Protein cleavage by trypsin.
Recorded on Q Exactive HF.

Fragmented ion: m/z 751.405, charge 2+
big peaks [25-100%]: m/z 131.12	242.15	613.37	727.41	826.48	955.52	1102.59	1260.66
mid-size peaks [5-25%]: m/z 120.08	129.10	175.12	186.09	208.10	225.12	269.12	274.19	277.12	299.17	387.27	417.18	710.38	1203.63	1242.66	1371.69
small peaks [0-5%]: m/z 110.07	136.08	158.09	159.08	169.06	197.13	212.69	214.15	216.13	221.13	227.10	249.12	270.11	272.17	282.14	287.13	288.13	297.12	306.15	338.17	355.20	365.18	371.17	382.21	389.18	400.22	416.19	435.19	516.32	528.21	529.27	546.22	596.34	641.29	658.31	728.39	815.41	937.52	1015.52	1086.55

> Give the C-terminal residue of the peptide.
R (arginine).

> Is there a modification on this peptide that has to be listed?
No, nothing to report.

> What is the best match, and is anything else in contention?
* LQGTFEVNPELVR, very high, 99%

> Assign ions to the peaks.
1260.66 (y11), 1102.59 (y9), 242.15 (b2), 826.48 (y7), 613.37 (y5), 727.41 (y6), 955.52 (y8), 225.12 (b2-NH3), 120.08 (imm F), 175.12 (y1), 1203.63 (y10), 299.17 (b3), 387.27 (y3), 269.12 (internal QGT-H2O), 186.09 (internal QG), 277.12 (internal FE), 274.19 (y2), 1371.69 (y12-NH3), 710.38 (y6-NH3), 288.13 (internal GTF-H2O), 214.15 (a2), 382.21 (b4-H2O), 249.12 (internal TF), 306.15 (internal GTF), 287.13 (internal QGT), 596.34 (y5-NH3), 158.09 (y1-NH3), 159.08 (internal GT), 937.52 (y8-H2O), 227.10 (internal PE), 529.27 (b5-H2O), 400.22 (b4), 658.31 (b6-H2O), 435.19 (internal GTFE), 221.13 (internal TF-CO), 282.14 (b3-NH3)

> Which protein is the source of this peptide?
AAA family ATPase (MLI01_05910, A0A4Y4B258, Microbacterium maritypicum), residues 162 to 174 (shared; other genes: 3).

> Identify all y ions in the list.
y1, y2, y3, y5, y6, y7, y8, y9, y10 and y11.

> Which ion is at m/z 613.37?
The ion at m/z 613.37 is y5, corresponding to the last 5 residues (PELVR), charge 1+.

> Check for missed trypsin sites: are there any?
Zero.